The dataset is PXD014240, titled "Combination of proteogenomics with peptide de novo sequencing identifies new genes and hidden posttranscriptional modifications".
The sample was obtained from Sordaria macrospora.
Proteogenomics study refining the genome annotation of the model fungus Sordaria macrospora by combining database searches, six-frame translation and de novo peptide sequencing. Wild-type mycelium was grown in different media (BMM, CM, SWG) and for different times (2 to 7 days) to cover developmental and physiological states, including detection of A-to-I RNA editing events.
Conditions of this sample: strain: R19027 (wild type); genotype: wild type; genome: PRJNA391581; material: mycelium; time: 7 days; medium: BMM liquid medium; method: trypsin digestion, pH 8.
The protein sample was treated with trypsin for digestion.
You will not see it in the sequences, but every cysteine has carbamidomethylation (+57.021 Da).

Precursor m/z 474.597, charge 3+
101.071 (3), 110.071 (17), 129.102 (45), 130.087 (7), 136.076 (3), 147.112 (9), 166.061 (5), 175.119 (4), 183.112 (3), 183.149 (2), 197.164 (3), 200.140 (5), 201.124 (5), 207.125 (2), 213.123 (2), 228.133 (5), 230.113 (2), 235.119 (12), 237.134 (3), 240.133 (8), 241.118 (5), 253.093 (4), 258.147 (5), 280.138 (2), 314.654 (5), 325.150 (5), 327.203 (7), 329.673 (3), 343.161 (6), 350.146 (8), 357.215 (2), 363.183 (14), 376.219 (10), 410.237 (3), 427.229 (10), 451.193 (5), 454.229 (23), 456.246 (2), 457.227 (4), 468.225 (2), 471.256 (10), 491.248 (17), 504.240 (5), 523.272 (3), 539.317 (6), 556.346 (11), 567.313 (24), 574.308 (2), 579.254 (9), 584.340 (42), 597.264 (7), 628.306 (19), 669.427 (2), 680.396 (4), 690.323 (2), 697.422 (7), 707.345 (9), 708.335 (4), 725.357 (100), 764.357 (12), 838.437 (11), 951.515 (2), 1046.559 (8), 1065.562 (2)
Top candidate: KEVNILPHDTQK
Match probability: 99%
Also possible: none close
Mods: none
Explained intensity: 85%
Cleavages seen: 10 of 11
Protein: Conidiation-specific protein 6 (SMACR_05208, A0A8S8ZSI3)
Residues whose order the peaks leave open: K1-E2
Peaks accounted for: 101.07 = imm. Q, 110.07 = imm. H, 129.10 = y1-18, 130.09 = y1-17, 147.11 = y1, 200.14 = NI-28 internal, 207.13 = PH-28 internal, 228.13 = NI internal, 230.11 = TQ internal, 235.12 = PH internal, 240.13 = b2-18, 241.12 = b2-17, 253.09 = HD internal, 258.15 = b2, 314.65 = y5^2+, 325.15 = EVN-18 internal, 327.20 = VNI internal, 343.16 = EVN internal, 350.15 = PHD internal, 357.22 = b3, 363.18 = y6^2+, 376.22 = y3, 451.19 = PHDT internal, 454.23 = b4-17, 456.25 = EVNI internal, 471.26 = b4, 491.25 = y4, 556.35 = a5, 567.31 = b5-17, 574.31 = b10^2+, 579.25 = PHDTQ internal, 584.34 = b5, 628.31 = y5, 669.43 = a6, 680.40 = b6-17, 697.42 = b6, 707.35 = y6-18, 708.34 = y6-17, 725.36 = y6, 838.44 = y7, 951.52 = y8, 1046.56 = b9, 1065.56 = y9